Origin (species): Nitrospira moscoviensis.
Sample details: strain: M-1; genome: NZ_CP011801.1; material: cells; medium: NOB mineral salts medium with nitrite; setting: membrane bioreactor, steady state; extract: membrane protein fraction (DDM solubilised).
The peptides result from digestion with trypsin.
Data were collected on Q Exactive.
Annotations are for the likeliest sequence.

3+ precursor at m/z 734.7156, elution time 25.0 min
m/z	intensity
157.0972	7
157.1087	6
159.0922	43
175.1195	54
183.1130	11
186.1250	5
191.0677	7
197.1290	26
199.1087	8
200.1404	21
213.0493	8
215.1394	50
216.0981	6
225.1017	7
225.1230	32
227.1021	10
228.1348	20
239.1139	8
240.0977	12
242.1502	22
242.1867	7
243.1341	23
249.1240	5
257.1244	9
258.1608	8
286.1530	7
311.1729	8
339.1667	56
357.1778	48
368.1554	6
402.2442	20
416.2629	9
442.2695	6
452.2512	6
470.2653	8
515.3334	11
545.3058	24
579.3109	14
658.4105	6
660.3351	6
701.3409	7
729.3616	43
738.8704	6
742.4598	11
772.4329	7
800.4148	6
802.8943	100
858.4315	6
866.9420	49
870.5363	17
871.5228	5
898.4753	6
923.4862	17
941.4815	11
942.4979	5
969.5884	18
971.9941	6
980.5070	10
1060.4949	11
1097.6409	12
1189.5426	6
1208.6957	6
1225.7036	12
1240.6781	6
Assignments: 157.11 y1-H2O | 175.12 y1 | 200.14 int(LN-CO) | 215.14 a2 | 225.12 b2-H2O | 228.13 int(LN) | 242.19 int(LK) | 243.13 b2 | 286.15 y2-NH3 | 339.17 b3-H2O | 357.18 b3 | 416.26 y3 | 442.27 a4 | 452.25 b4-H2O | 470.27 b4 | 545.31 y4 | 579.31 y10++ | 660.34 y5 | 729.36 y13++ | 802.89 y14++ | 858.43 y15-NH3++ | 866.94 y15++ | 898.48 b8-H2O | 923.49 y16++ | 941.48 y8-NH3 | 971.99 y17-NH3++ | 980.51 y17++
Proposed sequence: ELNLKFGNEAQAARDELQR
Reliability: confident, 99%
PTMs: none | Bond coverage: 10 of 18 | Precursor neutral mass: 2201.125 Da | Order not fixed by the main ion series: E1-L2, G7-E9, A10-R14, L17-Q18
Another precursor seems to contribute: LQQQVQQVIGGLR (2+, m/z 733.93): 242.15 b2 | 402.24 y4 | 515.33 y5 | 742.46 y7 | 969.59 y9 | 1097.64 y10 | 1225.70 y11